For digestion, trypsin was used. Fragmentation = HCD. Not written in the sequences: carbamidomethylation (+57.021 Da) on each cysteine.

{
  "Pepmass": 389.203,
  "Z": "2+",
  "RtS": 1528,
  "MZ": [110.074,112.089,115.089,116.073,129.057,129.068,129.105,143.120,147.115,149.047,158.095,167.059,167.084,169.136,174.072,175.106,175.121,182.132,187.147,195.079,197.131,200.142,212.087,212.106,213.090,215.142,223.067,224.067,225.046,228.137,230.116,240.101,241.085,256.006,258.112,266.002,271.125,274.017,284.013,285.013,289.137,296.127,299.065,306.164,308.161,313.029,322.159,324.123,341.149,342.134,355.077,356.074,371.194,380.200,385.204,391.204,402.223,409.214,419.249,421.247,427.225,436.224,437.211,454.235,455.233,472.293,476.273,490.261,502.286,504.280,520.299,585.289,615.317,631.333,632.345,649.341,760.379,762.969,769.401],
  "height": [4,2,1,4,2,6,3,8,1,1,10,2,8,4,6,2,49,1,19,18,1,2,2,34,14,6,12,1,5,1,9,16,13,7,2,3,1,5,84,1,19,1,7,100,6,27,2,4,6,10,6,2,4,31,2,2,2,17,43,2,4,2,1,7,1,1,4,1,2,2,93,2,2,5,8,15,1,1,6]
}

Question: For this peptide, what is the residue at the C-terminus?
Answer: Arginine, written R.

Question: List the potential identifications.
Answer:
1. QETIMR, probability 99%

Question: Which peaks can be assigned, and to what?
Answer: 175.121 is y1, 306.164 is y2, 419.249 is y3, 520.299 is y4, 649.341 is y5, 258.112 is b2, 158.095 is y1-NH3, 289.137 is y2-NH3, 402.223 is y3-NH3, 502.286 is y4-H2O, 631.333 is y5-H2O, 240.101 is b2-H2O, 241.085 is b2-NH3, 341.149 is b3-H2O, 342.134 is b3-NH3, 454.235 is b4-H2O, 230.116 is a2, 380.200 is prec-H2O++, 187.147 is TI-CO internal, 197.131 is TI-H2O internal, 215.142 is TI internal, 112.089 is immonium R-NH3

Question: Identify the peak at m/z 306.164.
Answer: mz=306.164; ion=y2; description=the last 2 residues (MR), charge 1+

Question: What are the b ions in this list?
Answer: b2.

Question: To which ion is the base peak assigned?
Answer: The peak at m/z 306.164 is y2: the last 2 residues (MR), charge 1+.